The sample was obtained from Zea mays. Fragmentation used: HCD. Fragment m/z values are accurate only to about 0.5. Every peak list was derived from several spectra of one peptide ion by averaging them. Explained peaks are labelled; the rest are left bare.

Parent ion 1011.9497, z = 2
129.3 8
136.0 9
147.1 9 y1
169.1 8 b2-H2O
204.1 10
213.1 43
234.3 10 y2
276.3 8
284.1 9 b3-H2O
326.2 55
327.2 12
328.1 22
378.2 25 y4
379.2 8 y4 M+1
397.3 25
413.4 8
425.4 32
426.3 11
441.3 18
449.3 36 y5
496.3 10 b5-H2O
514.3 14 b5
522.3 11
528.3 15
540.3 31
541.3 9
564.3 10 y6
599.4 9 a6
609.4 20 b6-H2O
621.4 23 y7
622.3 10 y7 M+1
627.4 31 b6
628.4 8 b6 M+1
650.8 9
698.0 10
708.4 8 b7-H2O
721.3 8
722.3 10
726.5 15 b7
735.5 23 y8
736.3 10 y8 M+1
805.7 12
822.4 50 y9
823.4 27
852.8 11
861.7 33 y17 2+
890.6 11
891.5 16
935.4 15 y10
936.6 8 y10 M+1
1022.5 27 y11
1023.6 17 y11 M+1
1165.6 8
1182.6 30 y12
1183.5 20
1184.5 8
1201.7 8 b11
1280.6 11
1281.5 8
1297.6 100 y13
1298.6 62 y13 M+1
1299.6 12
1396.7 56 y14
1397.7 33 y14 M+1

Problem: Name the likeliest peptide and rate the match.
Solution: VSDPDLVDC(cam)SLSNGDAGSSK
Conf.: 99%

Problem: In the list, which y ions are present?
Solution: y1, y2, y4, y5, y6, y7, y8, y9, y10, y11, y12, y13, y14 and y17.

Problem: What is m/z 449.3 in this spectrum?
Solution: You are looking at y5 at m/z 449.3, which corresponds to the last 5 residues (AGSSK), charge 1+.

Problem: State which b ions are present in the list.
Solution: b5, b6, b7 and b11.